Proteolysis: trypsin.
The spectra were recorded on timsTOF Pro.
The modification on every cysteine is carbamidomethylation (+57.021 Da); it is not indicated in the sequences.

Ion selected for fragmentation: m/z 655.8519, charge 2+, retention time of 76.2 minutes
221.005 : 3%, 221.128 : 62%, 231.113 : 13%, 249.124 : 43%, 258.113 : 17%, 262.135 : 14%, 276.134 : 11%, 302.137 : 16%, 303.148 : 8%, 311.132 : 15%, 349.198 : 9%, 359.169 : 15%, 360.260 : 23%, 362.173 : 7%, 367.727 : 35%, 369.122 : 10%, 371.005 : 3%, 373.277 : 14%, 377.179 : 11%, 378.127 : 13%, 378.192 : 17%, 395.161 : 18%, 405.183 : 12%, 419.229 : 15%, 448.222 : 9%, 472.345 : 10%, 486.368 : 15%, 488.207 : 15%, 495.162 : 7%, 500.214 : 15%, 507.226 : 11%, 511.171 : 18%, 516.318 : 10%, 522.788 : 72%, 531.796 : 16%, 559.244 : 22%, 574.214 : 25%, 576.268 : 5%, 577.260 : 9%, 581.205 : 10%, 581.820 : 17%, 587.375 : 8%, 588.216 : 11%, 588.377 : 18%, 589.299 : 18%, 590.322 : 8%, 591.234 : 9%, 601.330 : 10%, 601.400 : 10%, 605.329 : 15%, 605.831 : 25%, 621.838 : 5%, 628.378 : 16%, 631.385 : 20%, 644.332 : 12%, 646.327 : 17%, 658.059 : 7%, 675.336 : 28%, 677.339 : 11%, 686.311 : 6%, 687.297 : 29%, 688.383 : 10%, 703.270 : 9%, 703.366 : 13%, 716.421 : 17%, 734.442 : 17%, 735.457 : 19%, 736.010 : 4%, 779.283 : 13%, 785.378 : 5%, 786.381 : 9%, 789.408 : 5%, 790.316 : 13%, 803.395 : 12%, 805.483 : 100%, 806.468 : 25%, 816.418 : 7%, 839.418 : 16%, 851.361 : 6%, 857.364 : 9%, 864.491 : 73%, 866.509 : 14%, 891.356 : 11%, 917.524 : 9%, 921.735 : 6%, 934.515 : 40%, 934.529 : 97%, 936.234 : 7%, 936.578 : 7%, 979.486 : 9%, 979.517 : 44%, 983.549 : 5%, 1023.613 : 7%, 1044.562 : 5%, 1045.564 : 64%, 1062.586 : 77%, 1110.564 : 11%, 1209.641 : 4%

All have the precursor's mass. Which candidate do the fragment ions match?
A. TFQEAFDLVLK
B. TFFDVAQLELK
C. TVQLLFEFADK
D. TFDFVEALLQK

Option A: TFQEAFDLVLK.

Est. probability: 99%
Matched peaks: a2 221.128, b2-H2O 231.113, b2 249.124, internal-FQ 276.134, b3-H2O 359.169, y6 2+ 367.727, b3 377.179, y4 472.345, b4-H2O 488.207, y9-H2O 2+ 522.788, y9 2+ 531.796, b5-H2O 559.244, b5 577.260, y5 587.375, y10 2+ 605.329, y6-H2O 716.421, y6 734.442, y7 805.483, y8 934.529, y9-H2O 1044.562, y9-NH3 1045.564, y9 1062.586, y10 1209.641